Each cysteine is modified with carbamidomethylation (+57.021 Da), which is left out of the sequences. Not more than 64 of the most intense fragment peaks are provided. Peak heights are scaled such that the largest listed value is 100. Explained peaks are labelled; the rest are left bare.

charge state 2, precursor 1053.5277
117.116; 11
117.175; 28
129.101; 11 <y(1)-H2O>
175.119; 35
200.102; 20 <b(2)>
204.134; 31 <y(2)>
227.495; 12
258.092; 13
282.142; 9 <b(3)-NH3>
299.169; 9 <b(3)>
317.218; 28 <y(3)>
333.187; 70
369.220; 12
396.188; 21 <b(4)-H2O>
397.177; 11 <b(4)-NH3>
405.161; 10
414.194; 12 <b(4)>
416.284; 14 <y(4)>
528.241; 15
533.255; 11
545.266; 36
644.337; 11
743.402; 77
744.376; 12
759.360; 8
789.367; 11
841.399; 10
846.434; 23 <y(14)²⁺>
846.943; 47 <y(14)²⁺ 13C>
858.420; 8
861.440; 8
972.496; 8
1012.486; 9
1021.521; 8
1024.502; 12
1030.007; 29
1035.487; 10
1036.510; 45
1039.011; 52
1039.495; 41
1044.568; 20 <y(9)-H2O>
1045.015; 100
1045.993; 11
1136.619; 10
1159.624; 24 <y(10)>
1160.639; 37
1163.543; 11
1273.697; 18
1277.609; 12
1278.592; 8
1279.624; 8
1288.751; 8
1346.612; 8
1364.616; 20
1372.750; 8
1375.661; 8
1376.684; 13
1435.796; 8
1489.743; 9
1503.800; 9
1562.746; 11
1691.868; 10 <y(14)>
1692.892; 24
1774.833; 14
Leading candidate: QAVDPCFKPEFEQIVLGK isolated at M+1 (prob. 0.55)

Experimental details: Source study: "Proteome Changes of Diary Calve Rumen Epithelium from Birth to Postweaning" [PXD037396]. Species: Bos taurus. Experimental condition: strain: Holstein; material: rumen epithelium. Proteolysis was carried out with trypsin. Note that the data were acquired on Q Exactive HF with HCD fragmentation.